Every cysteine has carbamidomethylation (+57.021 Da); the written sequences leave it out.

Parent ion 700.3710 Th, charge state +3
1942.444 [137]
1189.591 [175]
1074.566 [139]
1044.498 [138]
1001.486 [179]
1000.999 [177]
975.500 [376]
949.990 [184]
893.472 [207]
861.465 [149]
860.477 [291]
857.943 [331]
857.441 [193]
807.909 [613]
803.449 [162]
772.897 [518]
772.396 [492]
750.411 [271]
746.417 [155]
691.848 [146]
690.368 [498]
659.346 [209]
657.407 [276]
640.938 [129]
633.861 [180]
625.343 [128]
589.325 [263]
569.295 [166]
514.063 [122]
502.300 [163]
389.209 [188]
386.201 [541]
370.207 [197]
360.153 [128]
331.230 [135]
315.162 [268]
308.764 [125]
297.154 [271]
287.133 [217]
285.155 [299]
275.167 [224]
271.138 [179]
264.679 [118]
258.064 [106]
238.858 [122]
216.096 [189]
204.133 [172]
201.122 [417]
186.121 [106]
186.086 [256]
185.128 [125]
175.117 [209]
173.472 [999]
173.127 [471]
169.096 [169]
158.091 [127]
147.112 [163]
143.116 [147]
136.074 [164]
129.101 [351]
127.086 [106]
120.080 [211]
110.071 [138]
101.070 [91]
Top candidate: VTNAVAPEKDVDGLTSINAGK, confident
Modifications: none | Error: +0.3 ppm | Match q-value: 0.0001 | Measured neutral mass: 2098.091 Da | Residues whose order the peaks leave open: V1-T2, P7-E8
Explained peaks: 147.112 [y1]; 204.133 [y2]; 275.167 [y3]; 389.209 [y4]; 502.300 [y5]; 589.325 [y6]; 690.368 [y7]; 803.449 [y8]; 860.477 [y9]; 975.500 [y10]; 1074.566 [y11]; 1189.591 [y12]; 659.346 [y13^2]; 772.396 [y15^2]; 807.909 [y16^2]; 857.441 [y17^2]; 949.990 [y19^2]; 201.122 [b2]; 315.162 [b3]; 386.201 [b4]; 129.101 [y1-H2O]; 186.121 [y2-H2O]; 297.154 [b3-H2O]; 893.472 [b9-NH3]; 173.127 [a2]; 158.091 [int NA-CO]; 169.096 [int AP]; 186.086 [int NA]; 216.096 [int TN]; 285.155 [int NAV]; 287.133 [int TNA]; 772.897 [y15^2+i]; 857.943 [y17^2+i]

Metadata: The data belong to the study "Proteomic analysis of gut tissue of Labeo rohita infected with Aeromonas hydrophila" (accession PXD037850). Organism of origin: Labeo rohita. Digest: trypsin. Spectra from Orbitrap Fusion, fragmentation method HCD.